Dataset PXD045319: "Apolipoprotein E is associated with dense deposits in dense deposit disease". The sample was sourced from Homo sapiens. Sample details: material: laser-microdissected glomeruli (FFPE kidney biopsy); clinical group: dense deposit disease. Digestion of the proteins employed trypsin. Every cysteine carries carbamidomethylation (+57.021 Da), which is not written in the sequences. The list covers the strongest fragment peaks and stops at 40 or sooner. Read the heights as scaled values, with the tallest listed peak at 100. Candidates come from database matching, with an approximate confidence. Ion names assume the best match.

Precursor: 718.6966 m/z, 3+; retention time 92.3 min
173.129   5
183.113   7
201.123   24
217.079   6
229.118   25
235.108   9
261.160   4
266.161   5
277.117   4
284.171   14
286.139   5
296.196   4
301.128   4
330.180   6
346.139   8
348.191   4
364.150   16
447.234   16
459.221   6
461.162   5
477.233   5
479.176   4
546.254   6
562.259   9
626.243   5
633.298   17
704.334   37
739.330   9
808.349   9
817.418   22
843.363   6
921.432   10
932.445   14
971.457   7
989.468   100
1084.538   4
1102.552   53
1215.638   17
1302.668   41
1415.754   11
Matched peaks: y2 = 284.171, y3 = 447.234, y4 = 562.259, y5 = 633.298, y6 = 704.334, y7 = 817.418, y8 = 932.445, y9 = 989.468, y10 = 1102.552, y11 = 1215.638, y12 = 1302.668, y13 = 1415.754, b2 = 229.118, b6 = 739.330, y2-H2O = 266.161, y9-H2O = 971.457, y10-H2O = 1084.538, b8-H2O = 921.432, a2 = 201.123, a3 = 348.191, internal FS = 235.108, internal FL = 261.160, internal EF = 277.117, internal LGD = 286.139, internal YH = 301.128, internal FSE-H2O = 346.139, internal FSE = 364.150, internal SEFL = 477.233, internal DFSE = 479.176
Peptide candidates: {"IDFSEFLSLLGDIAADYHK": "99%"}
Chemical formula: C100H148N22O31
Share of listed intensity explained: 89%
Protein: Protein S100-A7A (S100A7A, Q86SG5)
Protein's organism: Homo sapiens
Residues the ladder does not order: I1-D2, F3-F6, H18-K19